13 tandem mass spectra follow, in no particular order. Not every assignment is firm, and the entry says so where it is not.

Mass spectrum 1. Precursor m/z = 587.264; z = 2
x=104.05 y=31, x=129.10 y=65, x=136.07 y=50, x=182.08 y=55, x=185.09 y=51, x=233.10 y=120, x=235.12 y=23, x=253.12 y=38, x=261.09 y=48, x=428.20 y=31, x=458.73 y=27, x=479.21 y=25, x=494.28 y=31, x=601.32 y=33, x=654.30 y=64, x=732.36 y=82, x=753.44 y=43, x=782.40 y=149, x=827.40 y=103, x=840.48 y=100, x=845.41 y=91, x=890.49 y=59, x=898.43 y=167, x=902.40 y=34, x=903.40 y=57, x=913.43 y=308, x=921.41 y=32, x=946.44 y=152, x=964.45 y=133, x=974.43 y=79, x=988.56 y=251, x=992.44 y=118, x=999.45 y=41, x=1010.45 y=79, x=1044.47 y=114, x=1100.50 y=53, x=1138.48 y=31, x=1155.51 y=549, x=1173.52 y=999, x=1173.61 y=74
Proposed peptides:
1) EMMKRNMAY - almost certain
Fragment ions: imm(M) at 104.05, imm(Y) at 136.07, y1 at 182.08, a2 at 233.10, y2 at 253.12, b2 at 261.09, y5 at 654.30, y6 at 782.40, b7-18 at 903.40, y7 at 913.43, b7 at 921.41, a8 at 964.45, b8-18 at 974.43, b8 at 992.44, y8 at 1044.47, p at 1173.52

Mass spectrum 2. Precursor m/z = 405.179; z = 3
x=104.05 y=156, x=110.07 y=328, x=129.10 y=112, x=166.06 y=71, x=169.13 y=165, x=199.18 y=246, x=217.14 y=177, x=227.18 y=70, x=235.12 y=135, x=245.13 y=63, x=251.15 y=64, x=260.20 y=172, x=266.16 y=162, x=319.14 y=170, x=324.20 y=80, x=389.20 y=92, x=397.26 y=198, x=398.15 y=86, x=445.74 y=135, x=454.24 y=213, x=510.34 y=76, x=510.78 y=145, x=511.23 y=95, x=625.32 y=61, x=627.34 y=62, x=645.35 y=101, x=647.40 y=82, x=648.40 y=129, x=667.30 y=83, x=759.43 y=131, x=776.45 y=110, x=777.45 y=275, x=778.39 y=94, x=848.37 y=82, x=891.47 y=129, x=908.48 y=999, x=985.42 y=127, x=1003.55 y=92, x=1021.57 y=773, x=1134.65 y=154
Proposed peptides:
1) MPHANMNVHY - highly likely
Fragment ions: imm(M) at 104.05, imm(H) at 110.07, y2 at 319.14, y7 at 848.37, y8 at 985.42

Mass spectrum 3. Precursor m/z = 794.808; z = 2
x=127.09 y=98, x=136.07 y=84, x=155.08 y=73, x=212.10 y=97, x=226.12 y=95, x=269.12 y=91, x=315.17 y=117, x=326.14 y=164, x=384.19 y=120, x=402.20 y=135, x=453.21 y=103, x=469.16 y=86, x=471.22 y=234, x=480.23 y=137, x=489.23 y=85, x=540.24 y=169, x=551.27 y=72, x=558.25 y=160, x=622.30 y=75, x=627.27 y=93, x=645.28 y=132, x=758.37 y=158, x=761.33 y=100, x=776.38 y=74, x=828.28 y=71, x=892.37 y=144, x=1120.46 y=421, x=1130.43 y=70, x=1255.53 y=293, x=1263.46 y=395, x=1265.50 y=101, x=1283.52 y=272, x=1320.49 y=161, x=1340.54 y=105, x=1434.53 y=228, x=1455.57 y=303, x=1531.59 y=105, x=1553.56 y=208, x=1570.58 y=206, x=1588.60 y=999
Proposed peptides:
1) GPGGGPGGSHMGGNYGDD - almost certain
Fragment ions: a2 at 127.09, imm(Y) at 136.07, b2 at 155.08, b3 at 212.10, b4 at 269.12, b5 at 326.14, y4 at 469.16, b10 at 761.33, y8 at 828.28, b11 at 892.37, b14 at 1120.46, a15 at 1255.53, y13 at 1263.46, b15-18 at 1265.50, b15 at 1283.52, y14 at 1320.49, b16 at 1340.54, y16 at 1434.53, b17 at 1455.57, y17 at 1531.59, p at 1588.60

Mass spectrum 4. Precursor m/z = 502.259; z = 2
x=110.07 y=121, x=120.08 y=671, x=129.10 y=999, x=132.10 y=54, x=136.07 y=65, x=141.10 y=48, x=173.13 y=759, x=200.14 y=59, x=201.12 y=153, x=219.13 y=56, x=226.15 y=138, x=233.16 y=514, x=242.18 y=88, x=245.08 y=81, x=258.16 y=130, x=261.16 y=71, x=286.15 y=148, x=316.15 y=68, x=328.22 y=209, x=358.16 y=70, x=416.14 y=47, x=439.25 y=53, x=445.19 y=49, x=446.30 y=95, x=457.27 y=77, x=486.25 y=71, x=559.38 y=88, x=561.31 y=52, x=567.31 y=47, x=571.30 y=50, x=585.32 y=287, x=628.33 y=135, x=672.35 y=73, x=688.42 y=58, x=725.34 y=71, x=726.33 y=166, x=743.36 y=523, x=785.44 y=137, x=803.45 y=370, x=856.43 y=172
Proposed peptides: unassigned

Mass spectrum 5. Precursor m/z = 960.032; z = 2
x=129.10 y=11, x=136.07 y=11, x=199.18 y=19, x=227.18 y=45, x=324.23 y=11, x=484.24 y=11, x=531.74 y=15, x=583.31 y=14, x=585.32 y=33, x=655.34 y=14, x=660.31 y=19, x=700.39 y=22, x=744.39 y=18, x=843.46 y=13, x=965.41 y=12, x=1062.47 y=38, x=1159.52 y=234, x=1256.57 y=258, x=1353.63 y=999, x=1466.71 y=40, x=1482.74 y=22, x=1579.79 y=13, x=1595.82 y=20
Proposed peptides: unassigned

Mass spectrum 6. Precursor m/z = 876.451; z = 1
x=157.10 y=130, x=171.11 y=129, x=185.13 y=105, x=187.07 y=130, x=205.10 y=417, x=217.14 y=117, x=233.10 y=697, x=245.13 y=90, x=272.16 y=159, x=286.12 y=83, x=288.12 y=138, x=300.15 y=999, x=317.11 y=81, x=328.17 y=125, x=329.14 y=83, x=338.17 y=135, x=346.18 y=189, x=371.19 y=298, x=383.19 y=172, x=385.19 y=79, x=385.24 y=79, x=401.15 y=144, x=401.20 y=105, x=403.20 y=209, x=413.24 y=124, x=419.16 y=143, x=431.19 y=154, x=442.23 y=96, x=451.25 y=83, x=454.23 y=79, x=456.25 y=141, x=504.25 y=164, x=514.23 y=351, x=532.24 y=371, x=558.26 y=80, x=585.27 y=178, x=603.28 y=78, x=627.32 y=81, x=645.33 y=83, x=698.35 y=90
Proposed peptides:
1) TMIGEIAAA - about even
2) MTIGELAAA - less likely
The fragments do not clearly separate these candidates.
Fragment ions for the leading candidate: a2 at 205.10, b2 at 233.10, int. IGE at 300.15, b3 at 346.18, int. GEIA at 371.19, b4-18 at 385.19, b4 at 403.20, int. IGEI at 413.24, int. MIGE at 431.19, y5-18 at 456.25, a5 at 504.25, b5-18 at 514.23, b5 at 532.24, b6-18 at 627.32, b6 at 645.33, b7-18 at 698.35

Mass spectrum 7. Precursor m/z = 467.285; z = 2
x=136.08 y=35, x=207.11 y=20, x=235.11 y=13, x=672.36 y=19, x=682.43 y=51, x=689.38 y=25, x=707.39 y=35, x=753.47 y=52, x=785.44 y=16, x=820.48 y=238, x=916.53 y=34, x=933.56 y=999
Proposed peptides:
1) YAARARLL - more likely than not
Fragment ions: imm(Y) at 136.08, a2 at 207.11, b2 at 235.11, b6-17 at 672.36, y6-17 at 682.43, b6 at 689.38, y7-17 at 753.47, b7-17 at 785.44, p at 933.56

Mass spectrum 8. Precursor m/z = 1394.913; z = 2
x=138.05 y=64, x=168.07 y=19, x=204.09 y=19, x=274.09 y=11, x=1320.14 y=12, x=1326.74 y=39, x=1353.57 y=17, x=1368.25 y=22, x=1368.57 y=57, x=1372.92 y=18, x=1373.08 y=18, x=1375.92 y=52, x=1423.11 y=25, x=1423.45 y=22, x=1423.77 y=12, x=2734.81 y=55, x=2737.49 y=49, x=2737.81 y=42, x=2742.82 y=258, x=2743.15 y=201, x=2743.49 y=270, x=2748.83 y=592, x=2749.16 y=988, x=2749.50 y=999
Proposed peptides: not identified

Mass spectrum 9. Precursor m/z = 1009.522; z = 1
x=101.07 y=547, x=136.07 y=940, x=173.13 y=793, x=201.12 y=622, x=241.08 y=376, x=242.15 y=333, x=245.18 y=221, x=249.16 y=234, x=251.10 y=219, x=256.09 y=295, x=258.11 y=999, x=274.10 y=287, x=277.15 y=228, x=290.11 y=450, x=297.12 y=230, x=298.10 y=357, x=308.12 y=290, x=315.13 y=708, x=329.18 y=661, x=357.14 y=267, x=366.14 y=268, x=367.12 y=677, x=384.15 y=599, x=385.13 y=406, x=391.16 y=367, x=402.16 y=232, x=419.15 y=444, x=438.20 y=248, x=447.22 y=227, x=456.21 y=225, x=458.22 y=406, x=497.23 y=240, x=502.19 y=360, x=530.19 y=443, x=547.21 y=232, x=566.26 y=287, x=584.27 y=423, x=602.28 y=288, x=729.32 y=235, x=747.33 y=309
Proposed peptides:
1) SLQEGSYLL - highly likely
Fragment ions: imm(Q) at 101.07, imm(Y) at 136.07, a2 at 173.13, b2 at 201.12, y2 at 245.18, int. EGS-18 at 256.09, int. EGS at 274.10, int. GSY-18 at 290.11, int. QEG-18 at 297.12, int. GSY at 308.12, int. QEG at 315.13, b3 at 329.18, int. QEGS at 402.16, b4 at 458.22, b5-18 at 497.23, b6-18 at 584.27, b6 at 602.28, b7-18 at 747.33

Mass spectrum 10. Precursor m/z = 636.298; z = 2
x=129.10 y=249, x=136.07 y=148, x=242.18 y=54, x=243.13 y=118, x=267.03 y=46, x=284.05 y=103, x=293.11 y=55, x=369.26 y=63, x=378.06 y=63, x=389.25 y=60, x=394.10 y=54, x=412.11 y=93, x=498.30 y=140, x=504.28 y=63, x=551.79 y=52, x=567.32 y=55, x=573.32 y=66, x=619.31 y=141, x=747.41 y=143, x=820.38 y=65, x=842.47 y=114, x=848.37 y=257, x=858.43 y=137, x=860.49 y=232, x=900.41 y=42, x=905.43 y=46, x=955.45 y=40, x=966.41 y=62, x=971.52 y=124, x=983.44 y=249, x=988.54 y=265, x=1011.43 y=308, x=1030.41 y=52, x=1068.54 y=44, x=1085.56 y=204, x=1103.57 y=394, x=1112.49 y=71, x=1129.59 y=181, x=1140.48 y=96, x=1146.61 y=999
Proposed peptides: unknown

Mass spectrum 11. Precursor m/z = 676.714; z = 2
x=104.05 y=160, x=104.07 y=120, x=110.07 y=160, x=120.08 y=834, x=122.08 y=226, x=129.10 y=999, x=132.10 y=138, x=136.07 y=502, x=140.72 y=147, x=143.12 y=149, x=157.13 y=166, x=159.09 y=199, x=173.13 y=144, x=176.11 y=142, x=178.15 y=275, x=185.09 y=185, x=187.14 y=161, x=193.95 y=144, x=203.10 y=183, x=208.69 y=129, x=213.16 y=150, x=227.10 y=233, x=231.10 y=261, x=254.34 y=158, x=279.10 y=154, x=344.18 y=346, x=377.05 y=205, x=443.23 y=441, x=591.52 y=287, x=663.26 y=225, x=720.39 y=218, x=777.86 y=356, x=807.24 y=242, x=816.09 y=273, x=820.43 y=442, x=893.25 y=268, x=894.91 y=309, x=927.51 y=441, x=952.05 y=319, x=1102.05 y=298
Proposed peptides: no confident match

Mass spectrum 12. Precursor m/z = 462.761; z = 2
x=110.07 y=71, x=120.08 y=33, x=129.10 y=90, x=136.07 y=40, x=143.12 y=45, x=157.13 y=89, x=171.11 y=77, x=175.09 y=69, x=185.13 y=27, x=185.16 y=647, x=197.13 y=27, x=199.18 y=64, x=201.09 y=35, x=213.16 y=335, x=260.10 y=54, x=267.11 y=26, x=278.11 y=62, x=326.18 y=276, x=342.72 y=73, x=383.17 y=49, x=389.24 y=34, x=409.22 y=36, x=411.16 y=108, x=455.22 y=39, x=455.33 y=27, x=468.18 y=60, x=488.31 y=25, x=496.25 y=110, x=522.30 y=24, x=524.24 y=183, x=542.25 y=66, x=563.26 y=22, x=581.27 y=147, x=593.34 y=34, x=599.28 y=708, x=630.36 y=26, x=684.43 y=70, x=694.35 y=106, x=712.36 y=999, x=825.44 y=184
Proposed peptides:
1) VLIGSEHGL - almost certain
Fragment ions: imm(H) at 110.07, y2-18 at 171.11, a2 at 185.16, b2 at 213.16, int. EH at 267.11, y3 at 326.18, int. GSEH at 411.16, y4 at 455.22, y5-18 at 524.24, y5 at 542.25, y6-18 at 581.27, y6 at 599.28, y7-18 at 694.35, y7 at 712.36, y8 at 825.44

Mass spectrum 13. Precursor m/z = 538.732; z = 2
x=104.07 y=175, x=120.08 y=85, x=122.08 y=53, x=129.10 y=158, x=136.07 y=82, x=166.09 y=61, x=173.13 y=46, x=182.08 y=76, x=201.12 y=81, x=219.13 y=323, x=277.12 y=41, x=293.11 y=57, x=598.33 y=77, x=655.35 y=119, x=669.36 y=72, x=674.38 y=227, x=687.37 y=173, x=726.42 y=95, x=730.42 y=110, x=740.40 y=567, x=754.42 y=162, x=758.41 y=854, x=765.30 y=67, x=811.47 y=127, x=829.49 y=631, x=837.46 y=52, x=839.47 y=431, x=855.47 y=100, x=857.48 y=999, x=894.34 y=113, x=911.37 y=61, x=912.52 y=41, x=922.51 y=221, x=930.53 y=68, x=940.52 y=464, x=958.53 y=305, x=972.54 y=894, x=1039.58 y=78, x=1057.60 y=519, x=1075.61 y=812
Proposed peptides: no reliable match

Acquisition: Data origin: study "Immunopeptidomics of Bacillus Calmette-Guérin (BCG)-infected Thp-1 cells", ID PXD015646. Keep in mind that nobody digested this sample with a protease before measuring it. Tandem mass spectra were obtained on Orbitrap Fusion Lumos.